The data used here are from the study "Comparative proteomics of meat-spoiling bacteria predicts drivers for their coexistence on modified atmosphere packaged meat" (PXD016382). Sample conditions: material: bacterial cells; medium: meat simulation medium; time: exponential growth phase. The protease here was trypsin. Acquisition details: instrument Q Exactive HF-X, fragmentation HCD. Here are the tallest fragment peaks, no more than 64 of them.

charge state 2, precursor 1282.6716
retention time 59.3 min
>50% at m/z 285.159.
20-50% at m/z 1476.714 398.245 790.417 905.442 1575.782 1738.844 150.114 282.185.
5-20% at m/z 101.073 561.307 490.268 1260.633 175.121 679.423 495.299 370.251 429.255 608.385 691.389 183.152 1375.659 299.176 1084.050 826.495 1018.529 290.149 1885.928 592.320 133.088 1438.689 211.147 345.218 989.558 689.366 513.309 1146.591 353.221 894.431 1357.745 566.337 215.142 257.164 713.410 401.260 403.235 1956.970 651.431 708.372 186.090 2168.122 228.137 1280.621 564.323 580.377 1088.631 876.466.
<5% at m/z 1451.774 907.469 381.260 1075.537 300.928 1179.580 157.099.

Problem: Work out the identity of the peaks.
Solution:
175.121: y1 +R
290.149: y2 +D
403.235: y3 +I
490.268: y4 +S
561.307: y5 +A
689.366: y6 +Q
790.417: y7 +T
905.442: y8 +D
1018.529: y9 +I
1146.591: y10 +Q
1260.633: y11 +N
1375.659: y12 +D
1476.714: y13 +T
1575.782: y14 +V
1738.844: y15 +Y
1885.928: y16 +F
1956.970: y17 +A
1084.050: y19^2 +PI
157.099: b2 +VG
285.159: b3 +Q
398.245: b4 +L
495.299: b5 +P
608.385: b6 +I
679.423: b7 +A
826.495: b8 +F
989.558: b9 +Y
1088.631: b10 +V
1075.537: y19-NH3^2
257.164: a3
370.251: a4
651.431: a7
183.152: LP-CO internal
186.090: GQ internal
211.147: LP internal
282.185: PIA internal
299.176: GQL internal
429.255: PIAF internal
592.320: PIAFY internal
691.389: PIAFYV internal
101.073: imm. Q

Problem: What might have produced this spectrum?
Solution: VGQLPIAFYVTDNQIDTQASIDR 0.99

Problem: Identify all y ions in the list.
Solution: y1, y2, y3, y4, y5, y6, y7, y8, y9, y10, y11, y12, y13, y14, y15, y16, y17 and y19.

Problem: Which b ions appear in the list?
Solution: b2, b3, b4, b5, b6, b7, b8, b9 and b10.

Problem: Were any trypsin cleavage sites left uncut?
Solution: Zero.